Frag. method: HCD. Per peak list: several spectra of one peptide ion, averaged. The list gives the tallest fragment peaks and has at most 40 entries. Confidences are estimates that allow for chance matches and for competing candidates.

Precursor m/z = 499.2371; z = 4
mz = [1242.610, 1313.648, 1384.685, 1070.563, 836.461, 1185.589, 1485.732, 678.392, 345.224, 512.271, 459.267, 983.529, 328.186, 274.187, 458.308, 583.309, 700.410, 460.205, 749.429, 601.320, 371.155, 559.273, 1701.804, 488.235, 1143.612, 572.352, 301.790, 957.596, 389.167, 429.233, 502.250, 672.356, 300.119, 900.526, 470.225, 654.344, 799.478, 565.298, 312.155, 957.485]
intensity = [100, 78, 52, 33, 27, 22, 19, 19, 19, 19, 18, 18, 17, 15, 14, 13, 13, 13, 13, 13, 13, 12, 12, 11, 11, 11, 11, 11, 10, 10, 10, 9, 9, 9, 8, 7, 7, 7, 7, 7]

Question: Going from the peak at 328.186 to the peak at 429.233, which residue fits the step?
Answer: The match is threonine (T): gap 101.047, residue mass 101.048.

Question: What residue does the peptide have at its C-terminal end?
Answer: R (arginine).

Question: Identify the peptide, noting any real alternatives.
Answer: VIDTTAAGDS(ph)FSAGYLAVR, probability 85%; or VIDTT(ph)AAGDSFSAGYLAVR, probability 10%
Localization is not certain.

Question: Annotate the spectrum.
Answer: 274.19 y2 | 328.19 b3 | 345.22 y3 | 389.17 DTTA internal | 429.23 b4 | 458.31 y4 | 512.27 b5-H2O | 583.31 b6-H2O | 601.32 b6 | 654.34 b7-H2O | 672.36 b7 | 678.39 y6 | 749.43 y7 | 836.46 y8 | 983.53 y9